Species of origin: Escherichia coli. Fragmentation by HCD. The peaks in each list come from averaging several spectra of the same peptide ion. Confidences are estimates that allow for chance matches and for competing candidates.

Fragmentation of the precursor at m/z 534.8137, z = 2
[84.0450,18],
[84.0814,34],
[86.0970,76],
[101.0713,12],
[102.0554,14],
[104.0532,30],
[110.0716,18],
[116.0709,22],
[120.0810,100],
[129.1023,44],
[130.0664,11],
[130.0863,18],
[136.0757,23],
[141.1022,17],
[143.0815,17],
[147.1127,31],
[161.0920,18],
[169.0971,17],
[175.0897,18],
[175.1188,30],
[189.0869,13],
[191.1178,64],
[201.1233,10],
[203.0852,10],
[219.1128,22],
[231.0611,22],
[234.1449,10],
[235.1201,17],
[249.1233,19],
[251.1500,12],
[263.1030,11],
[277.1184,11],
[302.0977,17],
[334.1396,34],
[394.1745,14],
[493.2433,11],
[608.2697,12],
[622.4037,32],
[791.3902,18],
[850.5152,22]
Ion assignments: 147.1127 [y1], 622.4037 [y5], 850.5152 [y7], 219.1128 [b2], 334.1396 [b3], 129.1023 [y1-H2O], 130.0863 [y1-NH3], 191.1178 [a2], 235.1201 [internal PH], 251.1500 [internal HI], 263.1030 [internal FD], 84.0814 [K-NH3 immonium], 86.0970 [L/I immonium], 110.0716 [H immonium], 120.0810 [F immonium]
Likeliest peptide: AFDLPHIKK (99%)
Modified residues: none
Calculated monoisotopic mass: 1067.6128 Da
Species: Escherichia coli
Stretches of unproven order: A1-F2, P5-K8